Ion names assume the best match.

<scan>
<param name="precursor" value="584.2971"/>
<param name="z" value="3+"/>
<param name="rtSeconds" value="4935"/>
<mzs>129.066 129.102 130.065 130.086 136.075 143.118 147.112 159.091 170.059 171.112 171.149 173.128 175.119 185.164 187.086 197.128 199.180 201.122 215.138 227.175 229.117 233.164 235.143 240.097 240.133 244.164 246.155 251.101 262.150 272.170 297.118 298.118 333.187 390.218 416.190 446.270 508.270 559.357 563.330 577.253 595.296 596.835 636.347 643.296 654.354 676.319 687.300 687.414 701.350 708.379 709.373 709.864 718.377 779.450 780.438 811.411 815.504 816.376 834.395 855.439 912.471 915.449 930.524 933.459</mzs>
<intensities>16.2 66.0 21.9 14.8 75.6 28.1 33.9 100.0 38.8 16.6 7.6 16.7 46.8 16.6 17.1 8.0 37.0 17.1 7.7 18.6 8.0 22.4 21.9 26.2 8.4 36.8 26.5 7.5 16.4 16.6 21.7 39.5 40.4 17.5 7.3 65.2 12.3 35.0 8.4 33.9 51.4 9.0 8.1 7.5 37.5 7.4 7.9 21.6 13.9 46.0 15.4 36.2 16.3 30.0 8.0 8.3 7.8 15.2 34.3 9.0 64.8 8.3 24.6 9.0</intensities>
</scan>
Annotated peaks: y1 at 175.119, y2 at 262.150, y3 at 333.187, y4 at 446.270, y5 at 559.357, y6 at 687.414, y7 at 815.504, y8 at 930.524, y10²⁺ at 596.835, y11²⁺ at 654.354, y12²⁺ at 718.377, y13²⁺ at 811.411, y12-H2O²⁺ at 709.373, b2-H2O at 298.118, a3 at 416.190, Y immonium at 136.075, W immonium at 159.091
Top hit: (ac)-SWQDYVDKQLLASR (very strong, 99%)
Chemical formula: C78H119N21O25
Mass error: +0.5 ppm
Bond coverage: 12 of 13
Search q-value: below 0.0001
Stretches of unproven order: Y5-V6

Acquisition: The sample derives from Nasonia vitripennis. Digestion of the proteins employed trypsin. Instrument | Q Exactive HF.